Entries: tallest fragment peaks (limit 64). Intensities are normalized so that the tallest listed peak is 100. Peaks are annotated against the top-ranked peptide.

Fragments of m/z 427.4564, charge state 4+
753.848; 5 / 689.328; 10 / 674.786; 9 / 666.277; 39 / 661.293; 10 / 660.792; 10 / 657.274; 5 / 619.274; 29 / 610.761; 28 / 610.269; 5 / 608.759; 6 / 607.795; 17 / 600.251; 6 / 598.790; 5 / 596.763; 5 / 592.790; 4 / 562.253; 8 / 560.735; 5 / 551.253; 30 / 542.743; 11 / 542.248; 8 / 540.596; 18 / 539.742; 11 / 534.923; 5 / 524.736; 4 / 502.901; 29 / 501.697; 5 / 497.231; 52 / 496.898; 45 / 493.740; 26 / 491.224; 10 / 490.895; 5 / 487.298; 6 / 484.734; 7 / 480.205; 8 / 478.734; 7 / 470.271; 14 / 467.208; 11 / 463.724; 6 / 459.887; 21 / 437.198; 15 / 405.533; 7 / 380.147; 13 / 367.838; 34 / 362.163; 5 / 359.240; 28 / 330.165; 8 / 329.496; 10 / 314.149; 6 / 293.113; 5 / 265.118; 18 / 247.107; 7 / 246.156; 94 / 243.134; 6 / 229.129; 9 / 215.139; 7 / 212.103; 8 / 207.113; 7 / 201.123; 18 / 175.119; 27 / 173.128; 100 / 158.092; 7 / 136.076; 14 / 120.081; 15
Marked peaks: none made
Suggested sequence: unidentified
Measured neutral mass: 1705.796 Da

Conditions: Taxon: Homo sapiens. Sample conditions: material: intervertebral disc; extract: 4M guanidine hydrochloride extract, tryptic peptides; fraction: high pH reversed-phase fraction 2. Enzyme used for proteolysis: trypsin. Fragmentation: HCD; instrument: Orbitrap Fusion Lumos.